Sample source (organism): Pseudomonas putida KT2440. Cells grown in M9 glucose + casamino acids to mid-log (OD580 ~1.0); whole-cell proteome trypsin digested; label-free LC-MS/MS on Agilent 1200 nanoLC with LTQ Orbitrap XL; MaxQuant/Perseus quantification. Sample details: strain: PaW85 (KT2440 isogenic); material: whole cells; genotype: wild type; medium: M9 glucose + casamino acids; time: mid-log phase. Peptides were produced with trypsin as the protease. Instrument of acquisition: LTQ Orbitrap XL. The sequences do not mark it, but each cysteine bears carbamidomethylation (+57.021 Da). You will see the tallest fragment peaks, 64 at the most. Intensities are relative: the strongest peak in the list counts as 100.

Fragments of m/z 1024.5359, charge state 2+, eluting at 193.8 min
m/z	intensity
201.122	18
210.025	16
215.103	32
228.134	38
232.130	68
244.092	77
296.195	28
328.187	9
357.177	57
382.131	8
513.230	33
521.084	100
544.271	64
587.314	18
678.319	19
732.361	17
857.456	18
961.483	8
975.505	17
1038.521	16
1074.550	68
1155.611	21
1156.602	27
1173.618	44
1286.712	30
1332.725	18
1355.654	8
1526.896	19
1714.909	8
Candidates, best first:
- VTLSTTM[Oxidation]GPGLVIDQSSLNV (90%)
Elemental formula: C87H150N22O32S
Theoretical neutral mass: 2047.0507 Da
Protein's organism: Pseudomonas putida
Residues the ladder does not order: V1-T2, L3-G10, D14-L18, N19-V20
Marked peaks: 201.122 -> b2, 215.103 -> y2-NH3, 232.130 -> y2, 296.195 -> b3-H2O, 328.187 -> y3-NH3, 357.177 -> internal IDQ, 732.361 -> b7-H2O, 961.483 -> b10, 1074.550 -> b11, 1155.611 -> b12-H2O, 1173.618 -> b12, 1286.712 -> b13